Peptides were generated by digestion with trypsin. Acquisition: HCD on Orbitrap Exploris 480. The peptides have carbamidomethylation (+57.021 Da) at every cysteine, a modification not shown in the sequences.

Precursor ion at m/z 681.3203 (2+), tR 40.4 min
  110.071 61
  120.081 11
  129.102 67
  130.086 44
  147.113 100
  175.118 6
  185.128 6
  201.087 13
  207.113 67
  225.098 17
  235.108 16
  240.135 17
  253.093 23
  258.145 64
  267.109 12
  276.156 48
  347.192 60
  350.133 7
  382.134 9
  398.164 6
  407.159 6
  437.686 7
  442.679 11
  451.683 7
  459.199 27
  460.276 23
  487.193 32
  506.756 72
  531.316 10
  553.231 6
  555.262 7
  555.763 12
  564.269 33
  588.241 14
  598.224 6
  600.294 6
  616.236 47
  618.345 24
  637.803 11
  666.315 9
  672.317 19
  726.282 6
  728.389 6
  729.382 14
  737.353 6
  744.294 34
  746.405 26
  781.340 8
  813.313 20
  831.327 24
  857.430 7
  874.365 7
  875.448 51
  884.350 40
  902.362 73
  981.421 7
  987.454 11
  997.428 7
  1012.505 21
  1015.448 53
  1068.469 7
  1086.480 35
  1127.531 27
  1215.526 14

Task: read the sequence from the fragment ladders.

Converting the precursor at m/z 681.3203 (2+) to neutral mass gives 1360.626 Da.

Take water plus a proton (19.018) as the start and read the y series from the C-terminus:
y1 147.113: +128.095 = K
y2 276.156: +129.043 = E
y3 347.192: +71.036 = A
y4 460.276: +113.084 = L/I
y5 531.316: +71.040 = A
y6 618.345: +87.029 = S
y7 746.405: +128.060 = Q
y8 875.448: +129.043 = E
y9 1012.505: +137.057 = H
y10 1127.531: +115.026 = D
What is left from the last y ion to MH+: 234.10 = a gap (could be A + Y, or F + S, or H + P, in either order)

b ladder, read from the N-terminal end, beginning with a proton (1.007):
b2 235.108: +234.101 = a gap (could be A + Y, or F + S, or H + P, in either order)
b3 350.133: +115.025 = D
b4 487.193: +137.060 = H
b5 616.236: +129.043 = E
b6 744.294: +128.058 = Q
b7 831.327: +87.033 = S
b8 902.362: +71.035 = A
b9 1015.448: +113.086 = L/I
b10 1086.480: +71.032 = A
b11 1215.526: +129.046 = E
(MH+ - H2O) less the final b ion: 128.10 = K

Combined: [gap 234.101]DHEQSALAEK. These steps give only the mass of each gap. Leu and Ile weigh the same, so both are written L.

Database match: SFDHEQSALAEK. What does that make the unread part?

- SF: calculated 234.100, observed 234.101
Peptide mass: 1360.626 Da (calculated).

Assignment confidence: confident, 99%
Fragment ions:
147.113 y1+
276.156 y2+
347.192 y3+
460.276 y4+
531.316 y5+
618.345 y6+
746.405 y7+
875.448 y8+
1012.505 y9+
506.756 y9++
1127.531 y10+
564.269 y10++
637.803 y11++
235.108 b2+
350.133 b3+
487.193 b4+
616.236 b5+
744.294 b6+
831.327 b7+
902.362 b8+
451.683 b8++
1015.448 b9+
1086.480 b10+
1215.526 b11+
129.102 y1-H2O+
130.086 y1-NH3+
258.145 y2-H2O+
728.389 y7-H2O+
729.382 y7-NH3+
857.430 y8-H2O+
555.262 y10-H2O++
598.224 b5-H2O+
726.282 b6-H2O+
813.313 b7-H2O+
407.159 b7-H2O++
884.350 b8-H2O+
442.679 b8-H2O++
997.428 b9-H2O+
1068.469 b10-H2O+
207.113 a2+
459.199 a4+
588.241 a5+
874.365 a8+
987.454 a9+
672.317 parent-H2O++
185.128 internal-AL
201.087 internal-AE
225.098 internal-DH-CO
253.093 internal-DH
267.109 internal-HE
382.134 internal-DHE
110.071 H immonium
120.081 F immonium